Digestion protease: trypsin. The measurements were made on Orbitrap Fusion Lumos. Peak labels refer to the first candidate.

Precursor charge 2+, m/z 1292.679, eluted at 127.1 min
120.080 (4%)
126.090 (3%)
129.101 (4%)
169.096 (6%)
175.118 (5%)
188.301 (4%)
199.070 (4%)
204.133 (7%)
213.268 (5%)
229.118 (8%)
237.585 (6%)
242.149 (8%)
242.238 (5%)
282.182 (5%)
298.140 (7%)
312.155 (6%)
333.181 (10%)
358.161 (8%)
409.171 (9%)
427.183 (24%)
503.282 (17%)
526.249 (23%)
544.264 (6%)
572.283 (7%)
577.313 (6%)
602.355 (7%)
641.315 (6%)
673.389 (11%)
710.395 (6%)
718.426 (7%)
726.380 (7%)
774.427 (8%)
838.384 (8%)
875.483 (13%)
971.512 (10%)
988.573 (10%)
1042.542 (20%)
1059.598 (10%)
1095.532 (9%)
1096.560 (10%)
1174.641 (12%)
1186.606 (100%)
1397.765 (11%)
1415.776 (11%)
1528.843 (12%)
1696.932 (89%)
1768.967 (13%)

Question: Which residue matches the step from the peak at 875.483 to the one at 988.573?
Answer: The separation is 113.090, consistent with leucine or isoleucine (L/I) at residue mass 113.084.

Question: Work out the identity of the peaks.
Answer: 204.133 y2 | 333.181 y3 | 503.282 y4 | 602.355 y5 | 673.389 y6 | 774.427 y7 | 875.483 y8 | 988.573 y9 | 1059.598 y10 | 1174.641 y11 | 1415.776 y13 | 1528.843 y14 | 1696.932 y16 | 229.118 b2 | 358.161 b3 | 544.264 b5 | 129.101 y1-H2O | 1397.765 y13-H2O | 427.183 b4-H2O | 526.249 b5-H2O | 169.096 internal AP | 242.149 internal IQ | 282.182 internal PAI | 126.090 imm K(ac)-NH3

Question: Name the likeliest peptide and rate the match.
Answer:
1. EVESVIC(cam)APAIQLDALTTAVK(ac)EGK	very likely, 90%